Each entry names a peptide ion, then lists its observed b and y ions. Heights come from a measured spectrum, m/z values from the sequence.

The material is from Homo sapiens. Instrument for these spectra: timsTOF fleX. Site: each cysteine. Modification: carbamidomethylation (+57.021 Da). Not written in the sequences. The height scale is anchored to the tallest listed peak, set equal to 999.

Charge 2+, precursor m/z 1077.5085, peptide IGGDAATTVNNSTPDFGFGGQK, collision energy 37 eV
485.235	827	b6
586.283	156	b7
593.304	562	y6
687.331	905	b8
740.373	515	y7
786.399	687	b9
952.452	874	y9
1014.485	999	b11
1053.500	702	y10
1101.517	890	b12
1202.565	968	b13
1467.686	734	y14

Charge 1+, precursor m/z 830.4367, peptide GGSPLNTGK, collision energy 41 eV
412.219	938	b5
419.225	840	y4
526.262	585	b6
627.310	853	b7
629.362	755	y6
684.331	585	b8
716.394	999	y7

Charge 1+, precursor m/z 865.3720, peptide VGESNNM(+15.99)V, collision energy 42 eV
379.165	999	y3
487.215	819	b5
493.208	542	y4
580.240	478	y5
601.258	542	b6
748.293	723	b7
766.304	500	y7

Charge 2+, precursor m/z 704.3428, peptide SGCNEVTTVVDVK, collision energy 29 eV
305.091	589	b3
361.208	858	y3
419.134	384	b4
460.277	756	y4
548.177	468	b5
559.345	435	y5
647.245	340	b6
660.393	391	y6
748.293	256	b7
761.440	999	y7
860.509	327	y8
948.409	166	b9
1047.478	403	b10
1103.594	263	y10
1261.573	250	b12

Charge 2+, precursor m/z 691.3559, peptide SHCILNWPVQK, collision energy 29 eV
611.297	774	b5
657.372	961	y5
911.419	537	b7
997.583	999	y8
1107.540	300	b9
1157.614	262	y9

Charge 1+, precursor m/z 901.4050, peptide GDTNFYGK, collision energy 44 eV
274.103	286	b3
367.198	573	y3
388.146	272	b4
514.266	587	y4
535.215	440	b5
628.309	133	y5
698.278	161	b6
729.357	999	y6
755.299	384	b7
844.384	70	y7

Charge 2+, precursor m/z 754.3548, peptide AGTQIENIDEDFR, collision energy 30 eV
230.114	792	b3
322.187	577	y2
358.172	815	b4
437.214	377	y3
471.256	453	b5
566.257	392	y4
600.299	423	b6
681.284	592	y5
714.342	330	b7
794.368	300	y6
827.426	453	b8
908.411	999	y7
1037.453	738	y8
1150.537	522	y9
1278.596	538	y10

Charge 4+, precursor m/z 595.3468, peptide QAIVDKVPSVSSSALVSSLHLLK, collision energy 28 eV
355.732	829	y6²⁺
448.782	106	y8²⁺
505.324	967	y9²⁺
527.282	446	b5
584.358	276	y11²⁺
606.335	776	b12²⁺
623.424	521	y5
671.390	829	y13²⁺
710.456	255	y6
720.925	606	y14²⁺
754.446	468	b7
797.488	510	y7
812.967	999	y16²⁺
896.556	595	y8
1009.640	542	y9
1037.599	287	b10
1254.742	308	y12
1341.774	595	y13

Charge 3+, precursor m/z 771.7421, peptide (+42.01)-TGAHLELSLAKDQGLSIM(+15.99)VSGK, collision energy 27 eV
518.277	741	b10²⁺
518.279	193	y10²⁺
522.267	935	b5
582.325	999	b11²⁺
703.867	97	b13²⁺
775.416	806	y15²⁺
964.510	687	b9
1035.547	870	b10
1084.057	838	b21²⁺

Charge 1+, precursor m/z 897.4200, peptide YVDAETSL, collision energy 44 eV
320.182	740	y3
378.166	768	b3
449.203	398	b4
449.224	768	y4
520.261	647	y5
578.246	999	b5
635.288	102	y6
679.293	971	b6
734.357	509	y7
766.325	647	b7

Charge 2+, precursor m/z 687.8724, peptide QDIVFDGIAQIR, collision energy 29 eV
244.093	999	b2
357.177	757	b3
456.245	562	b4
487.299	378	y4
600.383	795	y5
657.404	873	y6
718.341	233	b6
772.431	378	y7
888.446	262	b8
919.500	989	y8
1018.568	271	y9
1087.542	524	b10
1131.652	514	y10